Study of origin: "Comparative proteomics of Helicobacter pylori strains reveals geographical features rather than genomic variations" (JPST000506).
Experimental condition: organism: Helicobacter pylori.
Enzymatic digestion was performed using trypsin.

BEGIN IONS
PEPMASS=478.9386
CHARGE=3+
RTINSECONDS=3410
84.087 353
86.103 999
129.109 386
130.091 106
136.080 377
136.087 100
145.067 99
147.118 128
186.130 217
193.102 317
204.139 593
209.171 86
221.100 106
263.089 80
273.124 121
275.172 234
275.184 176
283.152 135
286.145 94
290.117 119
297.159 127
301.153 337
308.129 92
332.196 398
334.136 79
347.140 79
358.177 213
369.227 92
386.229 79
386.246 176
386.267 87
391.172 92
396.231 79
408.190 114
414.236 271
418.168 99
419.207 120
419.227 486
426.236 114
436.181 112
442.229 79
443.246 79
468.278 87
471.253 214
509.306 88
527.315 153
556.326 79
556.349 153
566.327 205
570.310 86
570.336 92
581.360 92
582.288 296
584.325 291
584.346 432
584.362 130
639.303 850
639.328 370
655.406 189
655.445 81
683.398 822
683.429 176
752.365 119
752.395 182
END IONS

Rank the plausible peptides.
KGDILGVIGYSGAGK, probability 0.99

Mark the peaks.
147.12,y1
204.14,y2
275.17,y3
332.20,y4
419.23,y5
582.29,y6
639.30,y7
752.40,y8
426.24,y9++
186.13,b2
301.15,b3
414.24,b4
527.32,b5
584.35,b6
683.40,b7
130.09,y1-NH3
396.23,b4-H2O
509.31,b5-H2O
566.33,b6-H2O
386.25,a4
556.35,a6
655.41,a7
273.12,int. SGAG
286.15,int. GDI
290.12,int. GYS-H2O
308.13,int. GYS